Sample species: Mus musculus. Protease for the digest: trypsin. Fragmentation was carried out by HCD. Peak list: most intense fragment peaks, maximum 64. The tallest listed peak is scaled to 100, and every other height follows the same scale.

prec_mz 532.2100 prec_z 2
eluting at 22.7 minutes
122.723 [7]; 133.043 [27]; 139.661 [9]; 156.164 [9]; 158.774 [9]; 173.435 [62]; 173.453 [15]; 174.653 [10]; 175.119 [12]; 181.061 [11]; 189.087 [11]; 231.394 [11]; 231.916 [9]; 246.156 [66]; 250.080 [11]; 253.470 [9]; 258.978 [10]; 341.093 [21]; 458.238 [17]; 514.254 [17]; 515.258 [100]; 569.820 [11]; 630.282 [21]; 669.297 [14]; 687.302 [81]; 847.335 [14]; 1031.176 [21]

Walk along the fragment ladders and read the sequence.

Given a precursor m/z of 532.2100 and a charge of 2+, the neutral mass equals 1062.405 Da.

y ions: C-terminus first, starting mass water plus a proton (19.018):
y1 175.119: +156.101 = R
y2 246.156: +71.037 = A
y4 458.238: +212.082 = perhaps D + P (order unknown)
y5 515.258: +57.020 = G
y6 630.282: +115.024 = D
y7 687.302: +57.020 = G
y8 847.335: +160.033 = C(+57.02)
Taking the last y ion from MH+ leaves 216.08 = perhaps D + T, or E + S (order unknown)

What the steps support is [216.08]C(cam)GDG[212.082]AR; they leave the rest open.

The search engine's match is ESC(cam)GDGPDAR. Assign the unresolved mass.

The gap of 216.08 is ES, calculated 216.075.
The gap of 212.082 is PD, calculated 212.080.
The whole peptide comes to 1062.404 Da, against 1062.405 measured.

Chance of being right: 99%
Peaks accounted for: immonium C(cam) 133.043; y1 175.119; a2 189.087; y2 246.156; y4 458.238; y5 515.258; y6 630.282; y7-H2O 669.297; y7 687.302; y8 847.335